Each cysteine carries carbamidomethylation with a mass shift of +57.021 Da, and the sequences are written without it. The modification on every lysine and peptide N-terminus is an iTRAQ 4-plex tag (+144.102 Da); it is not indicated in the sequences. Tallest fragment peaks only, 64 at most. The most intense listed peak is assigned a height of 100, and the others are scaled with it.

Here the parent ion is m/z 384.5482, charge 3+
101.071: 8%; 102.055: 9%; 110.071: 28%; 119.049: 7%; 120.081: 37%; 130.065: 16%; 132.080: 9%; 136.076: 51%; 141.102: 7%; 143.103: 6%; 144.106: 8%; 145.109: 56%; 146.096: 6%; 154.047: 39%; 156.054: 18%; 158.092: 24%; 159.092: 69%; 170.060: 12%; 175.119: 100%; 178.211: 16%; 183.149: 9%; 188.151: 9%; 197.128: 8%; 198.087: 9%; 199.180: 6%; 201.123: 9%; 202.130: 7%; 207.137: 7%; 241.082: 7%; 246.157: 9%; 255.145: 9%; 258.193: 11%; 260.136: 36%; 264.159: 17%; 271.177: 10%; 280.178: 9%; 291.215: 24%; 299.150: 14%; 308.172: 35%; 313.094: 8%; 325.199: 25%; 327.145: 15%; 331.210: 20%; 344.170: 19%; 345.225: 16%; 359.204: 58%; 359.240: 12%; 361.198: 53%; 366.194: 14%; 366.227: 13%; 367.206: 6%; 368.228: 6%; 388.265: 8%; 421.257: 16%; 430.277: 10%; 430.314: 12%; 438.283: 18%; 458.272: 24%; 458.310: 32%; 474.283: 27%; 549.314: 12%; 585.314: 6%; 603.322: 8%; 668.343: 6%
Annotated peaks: y1 175.119; y2 361.198; y3 474.283; y4 603.322; y5++ 366.194; b1 308.172; b2 421.257; b3 549.314; y1-NH3 158.092; y2-NH3 344.170; y4-H2O 585.314; a1 280.178; immonium Q 101.071; immonium E 102.055; immonium Y 136.076; immonium W 159.092; whole tag 145.109
Rank 1: YIQELWR
Conf.: 99%
Elemental formula: C52[13C]3H82N13[15N]O13 | Theoretical neutral mass: 1150.6257 Da | Precursor mass error: -2.5 ppm | Intensity explained: 42% | Backbone bonds with an ion: 6 of 6 | Protein match: Large ribosomal subunit protein eL15 (Rpl15, Q9CZM2) | Protein positions: 6-12 | Species: Mus musculus | Residues the ladder does not order: none

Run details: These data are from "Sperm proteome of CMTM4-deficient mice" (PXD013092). The sample originates from Mus musculus. Experimental condition: material: sperm; itraq mix: Cmtm4 knockout and wild type. The protease here was trypsin. The mass spectrometer was Q Exactive.